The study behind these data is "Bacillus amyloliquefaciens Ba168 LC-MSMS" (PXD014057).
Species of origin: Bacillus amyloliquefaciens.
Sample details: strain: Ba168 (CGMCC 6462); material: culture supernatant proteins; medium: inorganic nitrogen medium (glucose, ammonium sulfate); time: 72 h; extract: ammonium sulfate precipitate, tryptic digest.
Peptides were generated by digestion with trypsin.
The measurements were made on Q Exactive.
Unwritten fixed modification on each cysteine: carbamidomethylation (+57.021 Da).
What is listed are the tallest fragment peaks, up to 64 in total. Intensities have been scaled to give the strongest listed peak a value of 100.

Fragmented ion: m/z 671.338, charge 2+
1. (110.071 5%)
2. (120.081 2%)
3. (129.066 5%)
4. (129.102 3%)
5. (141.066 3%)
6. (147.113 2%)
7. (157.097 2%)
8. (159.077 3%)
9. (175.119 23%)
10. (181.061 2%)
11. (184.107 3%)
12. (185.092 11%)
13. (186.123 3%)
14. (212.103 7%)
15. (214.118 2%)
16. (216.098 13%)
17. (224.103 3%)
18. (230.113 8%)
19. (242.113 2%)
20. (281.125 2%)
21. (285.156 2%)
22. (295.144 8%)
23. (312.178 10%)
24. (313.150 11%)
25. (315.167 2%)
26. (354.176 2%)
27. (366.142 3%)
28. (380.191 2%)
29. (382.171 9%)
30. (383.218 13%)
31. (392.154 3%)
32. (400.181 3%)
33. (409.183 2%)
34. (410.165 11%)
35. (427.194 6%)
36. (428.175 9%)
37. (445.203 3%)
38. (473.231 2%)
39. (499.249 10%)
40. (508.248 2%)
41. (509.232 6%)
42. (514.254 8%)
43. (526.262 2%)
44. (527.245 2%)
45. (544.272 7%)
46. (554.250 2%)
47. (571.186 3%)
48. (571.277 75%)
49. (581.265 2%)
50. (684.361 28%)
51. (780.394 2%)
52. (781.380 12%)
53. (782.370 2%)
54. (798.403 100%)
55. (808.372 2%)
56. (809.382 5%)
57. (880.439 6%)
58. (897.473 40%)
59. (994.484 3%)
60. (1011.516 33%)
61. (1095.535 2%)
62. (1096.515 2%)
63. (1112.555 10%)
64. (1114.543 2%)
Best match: AGTTNVNIGMAHR
Conf.: 99%
Modified residues: none; Matched intensity: 80%; Bonds covered: 11 of 12; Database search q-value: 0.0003; Stretches of unproven order: A1-G2
Fragment matches: immonium H (110.071); b2 (129.066); int. GT-H2O (141.066); int. GT (159.077); y1 (175.119); int. NV-CO (186.123); b3-H2O (212.103); int. NV (214.118); int. TN (216.098); b3 (230.113); int. NIG (285.156); y2 (312.178); b4-H2O (313.150); int. TNV (315.167); y3 (383.218); b5-H2O (427.194); b5-NH3 (428.175); b5 (445.203); y4 (514.254); b6-H2O (526.262); b6-NH3 (527.245); b6 (544.272); y5-NH3 (554.250); y5 (571.277); y6 (684.361); y7-NH3 (781.380); y7 (798.403); y8-NH3 (880.439); y8 (897.473); y9-NH3 (994.484); y9 (1011.516); y10-NH3 (1095.535); y10 (1112.555)